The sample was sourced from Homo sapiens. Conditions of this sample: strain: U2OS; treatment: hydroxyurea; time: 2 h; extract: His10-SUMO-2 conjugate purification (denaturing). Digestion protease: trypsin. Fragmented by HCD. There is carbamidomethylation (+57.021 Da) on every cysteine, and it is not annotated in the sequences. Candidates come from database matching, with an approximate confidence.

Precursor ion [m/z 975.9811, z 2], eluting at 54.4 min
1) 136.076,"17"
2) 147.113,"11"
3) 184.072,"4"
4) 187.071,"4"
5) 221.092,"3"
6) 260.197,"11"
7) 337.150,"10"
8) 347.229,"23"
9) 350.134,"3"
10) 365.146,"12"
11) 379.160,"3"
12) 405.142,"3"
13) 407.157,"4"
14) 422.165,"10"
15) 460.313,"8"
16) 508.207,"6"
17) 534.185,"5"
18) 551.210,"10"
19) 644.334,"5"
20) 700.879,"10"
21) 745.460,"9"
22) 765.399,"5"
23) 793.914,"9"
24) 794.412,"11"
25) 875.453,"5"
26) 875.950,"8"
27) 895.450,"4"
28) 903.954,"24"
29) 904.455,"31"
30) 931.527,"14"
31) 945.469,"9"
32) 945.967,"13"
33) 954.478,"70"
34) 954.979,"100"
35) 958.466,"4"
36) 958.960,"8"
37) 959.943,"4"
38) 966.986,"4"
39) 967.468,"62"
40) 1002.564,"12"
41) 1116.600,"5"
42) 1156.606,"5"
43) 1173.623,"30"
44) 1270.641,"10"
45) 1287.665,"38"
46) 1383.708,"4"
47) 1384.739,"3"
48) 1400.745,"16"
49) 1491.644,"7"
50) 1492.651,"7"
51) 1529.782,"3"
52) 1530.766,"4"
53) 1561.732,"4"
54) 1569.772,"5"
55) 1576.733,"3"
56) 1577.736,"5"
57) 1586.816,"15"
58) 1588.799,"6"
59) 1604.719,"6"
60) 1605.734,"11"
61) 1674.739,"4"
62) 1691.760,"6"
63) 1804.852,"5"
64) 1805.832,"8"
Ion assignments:
mz,ion
147.113,y1
260.197,y2
347.229,y3
460.313,y4
745.460,y6
931.527,y8
1002.564,y9
1116.600,y10
1173.623,y11
1287.665,y12
644.334,y12++
1400.745,y13
700.879,y13++
1529.782,y14
765.399,y14++
1586.816,y15
793.914,y15++
903.954,y17++
365.146,b3
422.165,b4
551.210,b5
1491.644,b14
1604.719,b15
1691.760,b16
1804.852,b17
1156.606,y11-NH3
1270.641,y12-NH3
184.072,b2-H2O
1674.739,b16-NH3
337.150,a3
1576.733,a15
967.468,precursor-NH3++
187.071,int. GE
221.092,int. GY
350.134,int. YGE
407.157,int. GYGE
136.076,imm(Y)
794.412,y15++ iso1
904.455,y17++ iso1
1492.651,b14 iso1
1577.736,a15 iso1
1605.734,b15 iso1
Proposed sequence: [Carbamyl]-TGYGELNGNAGEREISLK - 99%
Mods: carbamylation on the N-terminus | Calculated mass: 1949.9443 Da | Bond coverage: 14 of 17 | Measured neutral mass: 1949.948 Da | Order not fixed by the main ion series: G2-Y3, G11-E12, R13-E14